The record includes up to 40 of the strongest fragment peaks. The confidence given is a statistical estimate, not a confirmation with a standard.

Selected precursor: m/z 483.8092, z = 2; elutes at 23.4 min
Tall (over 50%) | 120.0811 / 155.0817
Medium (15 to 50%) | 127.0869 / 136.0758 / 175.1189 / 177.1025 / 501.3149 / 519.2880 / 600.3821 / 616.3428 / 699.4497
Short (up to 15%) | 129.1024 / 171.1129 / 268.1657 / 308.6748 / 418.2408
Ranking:
- GPLVVIVNR, high
Modified residues: none | Elemental formula: C44H79N13O11 | Monoisotopic mass: 965.6022 Da | Share of listed intensity explained: 42% | Bond coverage: 5 of 8 | Observed mass: 965.604 Da | Stretches of unproven order: G1-P2, I6-N8
Fragment ions:
175.1189: y1 +R
501.3149: y4 +IVN
600.3821: y5 +V
699.4497: y6 +V
155.0817: b2 +GP
268.1657: b3 +L
127.0869: a2

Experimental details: For digestion, trypsin was used. Data were collected on Q Exactive.